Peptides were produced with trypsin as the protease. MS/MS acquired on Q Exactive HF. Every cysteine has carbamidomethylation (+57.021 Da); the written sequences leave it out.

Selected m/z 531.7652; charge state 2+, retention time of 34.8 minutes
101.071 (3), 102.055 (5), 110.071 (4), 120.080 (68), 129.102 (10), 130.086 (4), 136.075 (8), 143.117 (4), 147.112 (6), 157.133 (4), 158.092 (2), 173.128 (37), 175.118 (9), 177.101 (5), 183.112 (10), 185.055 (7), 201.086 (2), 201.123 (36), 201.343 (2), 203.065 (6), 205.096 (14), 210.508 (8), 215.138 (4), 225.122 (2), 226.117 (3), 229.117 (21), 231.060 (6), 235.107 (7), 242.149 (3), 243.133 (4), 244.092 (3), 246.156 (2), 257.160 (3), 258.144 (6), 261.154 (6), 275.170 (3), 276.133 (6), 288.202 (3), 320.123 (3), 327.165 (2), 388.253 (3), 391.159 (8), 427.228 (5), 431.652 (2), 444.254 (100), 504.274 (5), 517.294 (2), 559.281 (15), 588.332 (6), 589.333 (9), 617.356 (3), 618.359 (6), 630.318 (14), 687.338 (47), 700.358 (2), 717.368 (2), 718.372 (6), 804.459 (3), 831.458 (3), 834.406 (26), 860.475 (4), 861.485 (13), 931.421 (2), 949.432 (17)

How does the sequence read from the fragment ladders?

Given a precursor m/z of 531.7652 and a charge of 2+, the neutral mass equals 1061.516 Da.

y series, C-terminal residue first, counted from water plus a proton (19.018):
y1 175.118: +156.100 = R
y2 246.156: +71.038 = A
y4 444.254: +198.098 = a gap that fits P + T (order open)
y5 559.281: +115.027 = D
y6 630.318: +71.037 = A
y7 687.338: +57.020 = G
y8 834.406: +147.068 = F
y9 949.432: +115.026 = D
Delta mass, final y ion to intact peptide (MH+): 113.09 = L/I

That gives LDFGAD<198.098>AR; these steps do not settle the rest. I and L are not distinguished.

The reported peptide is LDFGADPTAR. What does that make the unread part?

PT accounts for the 198.098 gap (calc. 198.100).
Whole peptide: calculated 1061.514 Da, measured 1061.516.

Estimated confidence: 0.99
Peak assignments: y1 (175.118) | y2 (246.156) | y4 (444.254) | y5 (559.281) | y6 (630.318) | y7 (687.338) | y8 (834.406) | y9 (949.432) | b2 (229.117) | y1-NH3 (158.092) | y4-NH3 (427.228) | y9-H2O (931.421) | a2 (201.123) | internal FG-CO (177.101) | internal FG (205.096) | internal GAD (244.092) | internal FGA (276.133) | internal DFG (320.123) | internal DFGA (391.159) | Imm-F (120.080)